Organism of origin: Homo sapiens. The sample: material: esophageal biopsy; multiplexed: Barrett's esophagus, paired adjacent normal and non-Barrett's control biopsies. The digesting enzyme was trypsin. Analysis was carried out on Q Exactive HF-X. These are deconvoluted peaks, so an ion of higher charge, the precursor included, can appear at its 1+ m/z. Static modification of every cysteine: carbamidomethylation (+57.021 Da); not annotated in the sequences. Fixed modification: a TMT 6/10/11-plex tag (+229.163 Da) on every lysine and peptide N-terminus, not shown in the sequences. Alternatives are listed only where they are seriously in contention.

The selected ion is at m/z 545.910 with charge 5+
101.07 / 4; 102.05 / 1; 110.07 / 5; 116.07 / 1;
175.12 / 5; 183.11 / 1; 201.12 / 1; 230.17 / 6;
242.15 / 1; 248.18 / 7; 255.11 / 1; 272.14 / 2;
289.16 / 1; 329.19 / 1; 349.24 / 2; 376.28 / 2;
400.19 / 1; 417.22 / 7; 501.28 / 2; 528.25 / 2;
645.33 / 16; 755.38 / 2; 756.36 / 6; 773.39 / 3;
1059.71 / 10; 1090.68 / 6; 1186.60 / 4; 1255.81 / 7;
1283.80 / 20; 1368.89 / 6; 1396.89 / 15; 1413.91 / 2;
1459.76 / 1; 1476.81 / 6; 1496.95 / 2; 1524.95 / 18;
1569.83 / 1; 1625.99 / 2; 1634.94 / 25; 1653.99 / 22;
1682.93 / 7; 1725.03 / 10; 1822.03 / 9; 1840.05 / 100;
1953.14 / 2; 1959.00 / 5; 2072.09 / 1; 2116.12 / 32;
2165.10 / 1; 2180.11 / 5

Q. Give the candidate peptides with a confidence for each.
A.
  KKDSHLQEADIQVEQNR | 99%

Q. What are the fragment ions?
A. 101.07 = immonium Q, 102.05 = immonium E, 110.07 = immonium H, 175.12 = y1, 230.17 = tag ion, 242.15 = int. LQ, 272.14 = y2-NH3, 289.16 = y2, 400.19 = y3-NH3, 417.22 = y3, 528.25 = y4-H2O, 645.33 = y5, 755.38 = y6-H2O, 756.36 = y6-NH3, 773.39 = y6, 1059.71 = b3, 1255.81 = a5, 1283.80 = b5, 1368.89 = a6, 1396.89 = b6, 1496.95 = a7, 1524.95 = b7, 1625.99 = a8, 1653.99 = b8, 1725.03 = b9, 1822.03 = b10-H2O, 1840.05 = b10, 1953.14 = b11